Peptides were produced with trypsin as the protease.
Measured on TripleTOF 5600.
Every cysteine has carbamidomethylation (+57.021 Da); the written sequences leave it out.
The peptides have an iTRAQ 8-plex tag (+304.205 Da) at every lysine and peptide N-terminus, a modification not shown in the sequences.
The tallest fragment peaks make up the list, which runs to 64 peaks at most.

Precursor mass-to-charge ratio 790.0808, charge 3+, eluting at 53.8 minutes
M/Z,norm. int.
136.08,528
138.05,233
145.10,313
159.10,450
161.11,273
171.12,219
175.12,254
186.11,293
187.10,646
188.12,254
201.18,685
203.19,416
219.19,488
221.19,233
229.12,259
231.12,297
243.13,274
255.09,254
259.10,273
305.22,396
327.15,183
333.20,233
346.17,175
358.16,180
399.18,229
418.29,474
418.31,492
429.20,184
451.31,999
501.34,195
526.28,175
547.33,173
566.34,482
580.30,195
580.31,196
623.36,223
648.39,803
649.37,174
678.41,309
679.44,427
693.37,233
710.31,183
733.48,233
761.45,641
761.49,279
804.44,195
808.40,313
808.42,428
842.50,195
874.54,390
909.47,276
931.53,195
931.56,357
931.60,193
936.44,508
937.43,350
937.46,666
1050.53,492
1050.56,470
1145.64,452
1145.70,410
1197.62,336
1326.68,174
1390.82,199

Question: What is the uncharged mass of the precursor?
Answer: With 1.00728 as the proton mass, (m/z − 1.00728) × 3 = 2367.221 Da.

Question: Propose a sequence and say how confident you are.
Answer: GMSIDEIFELSYIDK
Posterior probability: 99%
Other possibilities: none

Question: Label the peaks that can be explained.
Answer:
ion	m/z
immonium Y	136.08
tag ion	305.22
internal IDE	358.16
y(1)	451.31
y(2)	566.34
b(3)	580.31
y(3)	679.44
b(5)	808.42
y(4)	842.50
a(6)	909.47
b(6)	937.46
b(7)	1050.53
b(8)	1197.62
b(9)	1326.68

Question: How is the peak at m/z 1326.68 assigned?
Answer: The ion at m/z 1326.68 is b(9), corresponding to the first 9 residues (GMSIDEIFE), charge 1+.

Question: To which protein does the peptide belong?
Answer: Carbamoyl phosphate synthase arginine-specific large chain, chloroplastic (Ahy_A07g036603, A0A445CGJ6), residues 501 to 515 (shared; other genes: 4).

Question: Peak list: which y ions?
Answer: y1, y2, y3 and y4.

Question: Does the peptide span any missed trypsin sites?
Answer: Count: 0.